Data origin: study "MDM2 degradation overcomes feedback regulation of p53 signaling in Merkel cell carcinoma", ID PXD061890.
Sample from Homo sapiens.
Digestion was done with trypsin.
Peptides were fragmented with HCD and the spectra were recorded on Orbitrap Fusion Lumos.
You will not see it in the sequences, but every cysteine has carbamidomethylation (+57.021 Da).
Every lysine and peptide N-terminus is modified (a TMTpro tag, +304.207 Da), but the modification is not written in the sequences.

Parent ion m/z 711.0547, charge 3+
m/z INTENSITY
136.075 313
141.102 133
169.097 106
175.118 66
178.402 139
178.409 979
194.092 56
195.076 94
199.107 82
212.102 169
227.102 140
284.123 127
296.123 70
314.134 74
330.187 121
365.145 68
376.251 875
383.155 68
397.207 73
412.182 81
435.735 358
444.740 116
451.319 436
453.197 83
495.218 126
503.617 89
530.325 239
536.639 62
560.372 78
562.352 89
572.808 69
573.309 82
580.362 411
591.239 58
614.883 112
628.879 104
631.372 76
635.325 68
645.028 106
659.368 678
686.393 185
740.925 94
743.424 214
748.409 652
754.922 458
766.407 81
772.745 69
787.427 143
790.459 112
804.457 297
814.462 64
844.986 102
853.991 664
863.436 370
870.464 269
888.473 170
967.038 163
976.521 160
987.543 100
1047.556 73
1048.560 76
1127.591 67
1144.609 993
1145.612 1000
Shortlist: {"APGEQTVPALN[Deamidated]LQNAFR": "99%"}
Chemical formula: C88[13C]7H152N24[15N]2O29
Monoisotopic mass: 2130.1394 Da
Precursor mass error: +1.3 ppm
Share of listed intensity explained: 47%
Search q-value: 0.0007
Protein match: FACT complex subunit SPT16 (SUPT16H, Q9Y5B9)
Protein's organism: Homo sapiens
Observed mass: 2130.142 Da
Ion assignments: 175.118 y1 | 635.325 y5 | 748.409 y6 | 863.436 y7 | 976.521 y8 | 1047.556 y9 | 1144.609 y10 | 572.808 y10 2+ | 376.251 b1 | 530.325 b3 | 659.368 b4 | 787.427 b5 | 888.473 b6 | 987.543 b7 | 1127.591 y10-NH3 | 870.464 b6-H2O | 631.372 a4 | 284.123 internal PGE | 397.207 internal PALN[Deamidated] | 412.182 internal PGEQ | 573.309 y10 2+ isotope | 1048.560 y9 isotope | 1145.612 y10 isotope